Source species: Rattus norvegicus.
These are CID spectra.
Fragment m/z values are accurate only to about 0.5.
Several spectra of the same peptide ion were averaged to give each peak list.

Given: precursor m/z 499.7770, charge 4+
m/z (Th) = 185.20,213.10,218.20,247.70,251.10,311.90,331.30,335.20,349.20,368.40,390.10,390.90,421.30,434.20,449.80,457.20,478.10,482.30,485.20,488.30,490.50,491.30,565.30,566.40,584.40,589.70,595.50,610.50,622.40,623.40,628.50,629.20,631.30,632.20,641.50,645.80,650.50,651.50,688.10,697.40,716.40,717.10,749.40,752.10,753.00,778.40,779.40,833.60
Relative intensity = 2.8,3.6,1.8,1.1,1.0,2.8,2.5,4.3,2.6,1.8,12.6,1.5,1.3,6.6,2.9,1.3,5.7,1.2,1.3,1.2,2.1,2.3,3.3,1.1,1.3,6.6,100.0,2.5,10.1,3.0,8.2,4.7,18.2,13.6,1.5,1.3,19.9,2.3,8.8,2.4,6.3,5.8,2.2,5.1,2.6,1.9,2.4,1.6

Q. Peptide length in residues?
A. 20 amino acid residues.

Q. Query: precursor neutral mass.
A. 1995.079 Da. Working: subtract the proton mass 1.00728 from the m/z, then multiply by 4.

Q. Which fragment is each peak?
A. 331.30 [y3+ +IAK], 565.30 [y5+ +AY], 622.40 [y6+ +G], 311.90 [y6++], 650.50 [y13++], 595.50 [y18+++], 628.50 [y19+++ +V], 213.10 [b2+ +IV], 697.40 [b7+], 349.20 [b7++], 631.30 [b13++], 688.10 [b14++ +I], 716.40 [b15++ +G], 752.10 [b16++ +A], 185.20 [a2+], 566.40 [y5+ isotope], 623.40 [y6+ isotope]

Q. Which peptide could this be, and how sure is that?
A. IVGGKEIPGHSGEIGAYIAK
Est. probability: 99%

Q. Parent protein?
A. Protein piccolo (Pclo, Q9JKS6), residues 4463 to 4482.

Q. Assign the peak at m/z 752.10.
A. mz=752.10; ion=b16++; description=the first 16 residues (IVGGKEIPGHSGEIGA), charge 2+

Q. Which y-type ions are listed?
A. y3, y5, y6, y13, y18 and y19.

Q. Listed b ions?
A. b2, b7, b13, b14, b15 and b16.